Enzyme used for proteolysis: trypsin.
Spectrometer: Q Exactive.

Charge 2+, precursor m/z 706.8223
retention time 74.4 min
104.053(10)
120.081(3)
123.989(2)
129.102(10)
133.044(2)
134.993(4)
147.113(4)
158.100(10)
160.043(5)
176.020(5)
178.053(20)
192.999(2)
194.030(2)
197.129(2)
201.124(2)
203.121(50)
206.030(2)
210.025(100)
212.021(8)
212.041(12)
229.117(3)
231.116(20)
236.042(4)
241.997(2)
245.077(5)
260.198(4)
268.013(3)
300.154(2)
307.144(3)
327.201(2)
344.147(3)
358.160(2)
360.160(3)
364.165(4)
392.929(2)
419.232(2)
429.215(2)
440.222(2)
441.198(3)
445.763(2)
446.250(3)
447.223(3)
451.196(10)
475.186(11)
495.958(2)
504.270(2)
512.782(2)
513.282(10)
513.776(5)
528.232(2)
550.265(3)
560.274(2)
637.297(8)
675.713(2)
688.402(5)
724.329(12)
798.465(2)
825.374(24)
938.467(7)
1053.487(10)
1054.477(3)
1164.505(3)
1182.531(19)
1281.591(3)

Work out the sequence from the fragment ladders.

For the precursor at m/z 706.8223 in charge state 2+, the neutral mass is 1411.630 Da.

y ions, from the C-terminus, starting at water plus a proton (19.018):
y1 147.113: +128.095 = K
y2 307.144: +160.031 = C(+57.02)
y3 364.165: +57.021 = G
y4 451.196: +87.031 = S
y5 550.265: +99.069 = V
y6 637.297: +87.032 = S
y7 724.329: +87.032 = S
y8 825.374: +101.045 = T
y9 938.467: +113.093 = L/I
y10 1053.487: +115.020 = D
y11 1182.531: +129.044 = E
y12 1281.591: +99.060 = V
From the last y ion up to MH+: 131.05 = M

b series, read from the N-terminus, starting from a proton (1.007):
b2 231.116: +230.109 = maybe E + T, or M + V; order not shown
b3 360.160: +129.044 = E
b4 475.186: +115.026 = D

Match = MVEDITSSVSGC(cam)K, mass (calc.) = 1411.632 Da. The mass differences alone cannot distinguish L from I.

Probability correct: 0.99
Explained peaks: y(1) at 147.113; y(2) at 307.144; y(3) at 364.165; y(4) at 451.196; y(5) at 550.265; y(6) at 637.297; y(7) at 724.329; y(8) at 825.374; y(9) at 938.467; y(10) at 1053.487; y(11) at 1182.531; y(12) at 1281.591; b(2) at 231.116; b(3) at 360.160; b(4) at 475.186; y(1)-18 at 129.102; a(2) at 203.121; internal VE-28 at 201.124; internal VE at 229.117; internal ED at 245.077; internal VED at 344.147; internal EDI at 358.160; imm. M at 104.053; imm. C(cam) at 133.044